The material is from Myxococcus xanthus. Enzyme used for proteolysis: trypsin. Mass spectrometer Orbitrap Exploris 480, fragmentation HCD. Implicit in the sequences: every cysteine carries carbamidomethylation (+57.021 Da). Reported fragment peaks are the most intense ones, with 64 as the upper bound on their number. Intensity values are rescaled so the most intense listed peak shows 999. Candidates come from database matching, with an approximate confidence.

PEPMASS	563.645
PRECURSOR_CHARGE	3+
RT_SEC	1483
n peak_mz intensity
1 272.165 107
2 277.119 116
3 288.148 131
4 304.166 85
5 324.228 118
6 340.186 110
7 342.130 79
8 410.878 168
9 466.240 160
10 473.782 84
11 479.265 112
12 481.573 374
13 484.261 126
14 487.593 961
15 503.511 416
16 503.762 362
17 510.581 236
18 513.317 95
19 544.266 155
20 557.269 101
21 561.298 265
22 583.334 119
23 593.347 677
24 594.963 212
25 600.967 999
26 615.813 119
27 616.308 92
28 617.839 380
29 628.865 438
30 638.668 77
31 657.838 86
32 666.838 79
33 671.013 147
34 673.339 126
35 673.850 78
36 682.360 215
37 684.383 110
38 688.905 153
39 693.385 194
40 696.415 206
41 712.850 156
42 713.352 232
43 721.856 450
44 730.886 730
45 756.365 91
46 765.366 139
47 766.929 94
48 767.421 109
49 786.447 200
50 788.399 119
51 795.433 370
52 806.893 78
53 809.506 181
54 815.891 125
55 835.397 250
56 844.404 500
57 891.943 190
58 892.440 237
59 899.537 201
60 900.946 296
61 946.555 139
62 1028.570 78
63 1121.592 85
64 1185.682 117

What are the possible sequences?
VGFEAPAAHLLVTAHR (prob. 0.99)

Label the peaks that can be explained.
mz,ion
304.166,b3
473.782,y8^2
484.261,y4
583.334,y5
593.347,y11^2
628.865,y12^2
684.383,y13-18^2
693.385,y13^2
696.415,y6
766.929,y14^2
795.433,y15^2
809.506,y7
946.555,y8
1185.682,y11

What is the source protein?
argininosuccinate synthase (argG, A0A7Y4IJB2), residues 269 to 284; it is shared, with other genes numbering 1.